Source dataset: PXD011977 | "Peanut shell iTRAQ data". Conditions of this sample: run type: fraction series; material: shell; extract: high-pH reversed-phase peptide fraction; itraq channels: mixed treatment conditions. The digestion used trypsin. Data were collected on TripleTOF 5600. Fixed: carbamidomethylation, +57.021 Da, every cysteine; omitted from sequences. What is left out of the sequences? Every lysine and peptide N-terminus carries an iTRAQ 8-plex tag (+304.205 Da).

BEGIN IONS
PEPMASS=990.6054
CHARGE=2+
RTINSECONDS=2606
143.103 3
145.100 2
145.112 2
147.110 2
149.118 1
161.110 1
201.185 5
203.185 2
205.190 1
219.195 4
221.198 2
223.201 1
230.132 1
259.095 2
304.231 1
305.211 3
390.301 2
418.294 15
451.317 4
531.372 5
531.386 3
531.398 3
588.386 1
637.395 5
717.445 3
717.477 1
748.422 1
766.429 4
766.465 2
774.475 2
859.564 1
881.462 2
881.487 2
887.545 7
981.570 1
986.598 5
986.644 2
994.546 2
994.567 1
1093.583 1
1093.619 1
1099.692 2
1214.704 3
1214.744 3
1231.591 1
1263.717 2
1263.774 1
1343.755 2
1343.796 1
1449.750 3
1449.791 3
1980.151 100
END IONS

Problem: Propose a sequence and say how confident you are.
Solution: IIGEGLVIDEWK
Confidence: very strong

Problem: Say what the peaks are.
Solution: [(451.317, "y_1"), (637.395, "y_2"), (766.429, "y_3"), (881.462, "y_4"), (994.546, "y_5"), (1093.619, "y_6"), (1263.717, "y_8"), (1449.791, "y_10"), (418.294, "b_1"), (531.386, "b_2"), (717.445, "b_4"), (774.475, "b_5"), (887.545, "b_6"), (1099.692, "b_8"), (1214.744, "b_9"), (1343.755, "b_10"), (748.422, "y_3-18"), (390.301, "a_1"), (981.570, "prec-18^2"), (1980.151, "prec"), (305.211, "whole tag")]